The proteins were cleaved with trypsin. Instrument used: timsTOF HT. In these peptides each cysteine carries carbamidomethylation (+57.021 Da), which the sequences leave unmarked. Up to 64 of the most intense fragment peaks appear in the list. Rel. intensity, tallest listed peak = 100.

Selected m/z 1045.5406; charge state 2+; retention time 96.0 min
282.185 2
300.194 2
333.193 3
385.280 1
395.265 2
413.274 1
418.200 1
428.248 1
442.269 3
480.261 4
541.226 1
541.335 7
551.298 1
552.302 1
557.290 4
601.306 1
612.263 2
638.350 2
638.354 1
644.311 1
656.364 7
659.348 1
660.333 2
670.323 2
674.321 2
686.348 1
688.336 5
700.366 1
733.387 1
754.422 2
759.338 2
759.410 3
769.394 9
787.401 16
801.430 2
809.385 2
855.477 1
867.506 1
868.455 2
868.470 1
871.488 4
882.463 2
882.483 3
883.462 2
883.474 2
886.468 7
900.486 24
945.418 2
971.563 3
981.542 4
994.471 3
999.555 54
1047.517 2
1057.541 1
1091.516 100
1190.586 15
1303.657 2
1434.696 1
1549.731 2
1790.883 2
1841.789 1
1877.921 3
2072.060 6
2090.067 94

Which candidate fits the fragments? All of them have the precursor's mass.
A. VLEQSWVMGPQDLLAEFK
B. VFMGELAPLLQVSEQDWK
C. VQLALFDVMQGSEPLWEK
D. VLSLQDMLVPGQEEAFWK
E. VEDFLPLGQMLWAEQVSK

Pick D, VLSLQDMLVPGQEEAFWK. Totals of matched b and y ions: 2 for A, 1 for B, 1 for C, 19 for D and 0 for E.

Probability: 99%
Matched peaks: 282.185 is b3-H2O, 300.194 is b3, 333.193 is y2, 385.280 is a4, 395.265 is b4-H2O, 413.274 is b4, 442.269 is int LSLQ, 480.261 is y3, 541.226 is int PGQEE, 541.335 is b5, 551.298 is y4, 612.263 is int PGQEEA, 638.350 is b6-H2O, 656.364 is b6, 759.410 is a7, 769.394 is b7-H2O, 787.401 is b7, 809.385 is y6, 882.483 is b8-H2O, 883.462 is b8-NH3, 900.486 is b8, 971.563 is a9, 981.542 is b9-H2O, 994.471 is y8, 999.555 is b9, 1091.516 is y9, 1190.586 is y10, 1303.657 is y11, 1434.696 is y12, 1549.731 is y13, 1790.883 is y15, 1877.921 is y16, 2090.067 is precursor